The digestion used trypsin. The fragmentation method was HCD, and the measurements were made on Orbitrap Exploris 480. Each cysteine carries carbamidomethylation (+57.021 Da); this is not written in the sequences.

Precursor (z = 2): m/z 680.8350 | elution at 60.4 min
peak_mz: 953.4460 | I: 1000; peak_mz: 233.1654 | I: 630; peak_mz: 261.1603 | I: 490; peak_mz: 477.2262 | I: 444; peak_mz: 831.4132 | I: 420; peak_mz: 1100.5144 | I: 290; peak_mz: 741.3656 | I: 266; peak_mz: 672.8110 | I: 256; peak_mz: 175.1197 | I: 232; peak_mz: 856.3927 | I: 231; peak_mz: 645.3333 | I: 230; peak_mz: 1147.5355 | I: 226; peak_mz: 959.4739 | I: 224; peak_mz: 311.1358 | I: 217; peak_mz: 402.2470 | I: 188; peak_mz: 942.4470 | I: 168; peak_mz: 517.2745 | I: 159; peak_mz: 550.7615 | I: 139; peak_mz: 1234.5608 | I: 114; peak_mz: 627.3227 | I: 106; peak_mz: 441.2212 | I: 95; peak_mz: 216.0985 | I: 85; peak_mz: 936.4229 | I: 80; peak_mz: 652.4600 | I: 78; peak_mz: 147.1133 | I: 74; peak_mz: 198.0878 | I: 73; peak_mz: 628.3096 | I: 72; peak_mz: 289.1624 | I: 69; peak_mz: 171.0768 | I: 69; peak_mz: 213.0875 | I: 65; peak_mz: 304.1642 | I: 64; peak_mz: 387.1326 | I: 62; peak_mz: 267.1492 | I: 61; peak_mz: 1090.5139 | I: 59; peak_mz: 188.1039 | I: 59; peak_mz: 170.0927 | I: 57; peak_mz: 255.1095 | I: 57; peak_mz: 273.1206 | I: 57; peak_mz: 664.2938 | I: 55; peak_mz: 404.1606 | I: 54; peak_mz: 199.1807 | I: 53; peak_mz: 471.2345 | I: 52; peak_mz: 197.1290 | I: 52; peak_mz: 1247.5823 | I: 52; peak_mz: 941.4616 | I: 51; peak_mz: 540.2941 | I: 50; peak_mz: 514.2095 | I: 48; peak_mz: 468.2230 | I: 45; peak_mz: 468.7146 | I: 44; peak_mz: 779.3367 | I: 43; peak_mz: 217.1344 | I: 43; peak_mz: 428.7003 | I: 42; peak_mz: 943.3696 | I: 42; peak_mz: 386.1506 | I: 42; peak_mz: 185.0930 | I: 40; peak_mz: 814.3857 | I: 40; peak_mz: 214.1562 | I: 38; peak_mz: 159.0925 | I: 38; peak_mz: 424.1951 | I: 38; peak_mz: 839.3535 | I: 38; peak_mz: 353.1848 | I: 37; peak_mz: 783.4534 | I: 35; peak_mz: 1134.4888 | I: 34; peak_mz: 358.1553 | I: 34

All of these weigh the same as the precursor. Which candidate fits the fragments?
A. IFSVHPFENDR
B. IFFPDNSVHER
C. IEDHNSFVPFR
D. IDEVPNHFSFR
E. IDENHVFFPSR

(B)
Series b and y, matched ions: 5 for A, 14 for B, 4 for C, 3 for D and 3 for E.

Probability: 0.99
Ions assigned:
  175.1197 y1
  185.0930 PD-28 internal
  213.0875 PD internal
  233.1654 a2
  261.1603 b2
  304.1642 y2
  424.1951 y3-17
  428.7003 y7(2+)
  441.2212 y3
  468.2230 y8-18(2+)
  468.7146 y8-17(2+)
  477.2262 y8(2+)
  540.2941 y4
  550.7615 y9(2+)
  627.3227 y5
  741.3656 y6
  856.3927 y7
  936.4229 y8-17
  953.4460 y8
  1100.5144 y9
  1247.5823 y10
Further peaks fit a co-eluting peptide: QSGMQWQDLNR, 2+, precursor 681.82. Ions: b2 216.0985, b3 273.1206, y2 289.1624, y3 402.2470, b4 404.1606, y4 517.2745, y5 645.3333, y6 831.4132, y7 959.4739, y8 1090.5139, y9 1147.5355, y10 1234.5608